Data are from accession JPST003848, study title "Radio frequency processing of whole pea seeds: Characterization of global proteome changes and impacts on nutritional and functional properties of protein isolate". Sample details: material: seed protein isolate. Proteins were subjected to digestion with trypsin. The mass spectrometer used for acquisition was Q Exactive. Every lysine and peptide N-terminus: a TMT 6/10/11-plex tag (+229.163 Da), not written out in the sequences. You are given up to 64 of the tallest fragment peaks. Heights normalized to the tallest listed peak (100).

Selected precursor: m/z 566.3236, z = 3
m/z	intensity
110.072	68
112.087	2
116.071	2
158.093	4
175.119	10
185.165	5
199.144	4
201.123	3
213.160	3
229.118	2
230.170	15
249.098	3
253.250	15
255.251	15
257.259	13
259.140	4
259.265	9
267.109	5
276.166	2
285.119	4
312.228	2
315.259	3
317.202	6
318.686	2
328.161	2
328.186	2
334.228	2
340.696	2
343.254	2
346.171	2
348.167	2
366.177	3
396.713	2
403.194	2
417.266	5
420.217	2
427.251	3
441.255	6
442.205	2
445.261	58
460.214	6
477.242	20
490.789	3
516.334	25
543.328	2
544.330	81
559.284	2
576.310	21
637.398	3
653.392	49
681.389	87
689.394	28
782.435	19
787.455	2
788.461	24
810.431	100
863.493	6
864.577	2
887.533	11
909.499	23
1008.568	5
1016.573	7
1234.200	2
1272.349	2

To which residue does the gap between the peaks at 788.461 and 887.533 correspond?
Taking the difference yields 99.072, in agreement with valine (V), residue mass 99.068.

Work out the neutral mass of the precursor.
1695.949 Da, which is the difference m/z − 1.00728 multiplied by 3.

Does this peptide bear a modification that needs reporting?
No.

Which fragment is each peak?
175.119 [y1 +R] | 276.166 [y2 +T] | 420.217 [y4 +GS] | 477.242 [y5 +G] | 576.310 [y6 +V] | 689.394 [y7 +L] | 788.461 [y8 +V] | 887.533 [y9 +V] | 1016.573 [y10 +E] | 317.202 [b1 +S] | 445.261 [b2 +Q] | 544.330 [b3 +V] | 681.389 [b4 +H] | 810.431 [b5 +E] | 909.499 [b6 +V] | 1008.568 [b7 +V] | 158.093 [y1-NH3] | 259.140 [y2-NH3] | 346.171 [y3-NH3] | 403.194 [y4-NH3] | 460.214 [y5-NH3] | 559.284 [y6-NH3] | 427.251 [b2-H2O] | 396.713 [b5-H2O++] | 417.266 [a2] | 516.334 [a3] | 653.392 [a4] | 782.435 [a5] | 185.165 [VL-CO internal] | 199.144 [VV internal] | 201.123 [EV-CO internal] | 213.160 [VL internal] | 229.118 [EV internal] | 249.098 [HE-H2O internal] | 267.109 [HE internal] | 312.228 [VVL internal] | 328.186 [EVV internal] | 348.167 [VHE-H2O internal] | 366.177 [VHE internal] | 110.072 [Imm-H] | 112.087 [Imm-R-NH3] | 230.170 [whole tag]

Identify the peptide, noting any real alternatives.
{"SQVHEVVLVGGSTR": 0.99}

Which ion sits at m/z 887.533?
The signal at m/z 887.533 is annotated y9: the last 9 residues (VVLVGGSTR), charge 1+.

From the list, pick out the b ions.
b1, b2, b3, b4, b5, b6 and b7.

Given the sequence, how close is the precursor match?
The m/z should be 566.3230 in theory, so the error is +1.1 ppm.

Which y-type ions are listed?
y1, y2, y4, y5, y6, y7, y8, y9 and y10.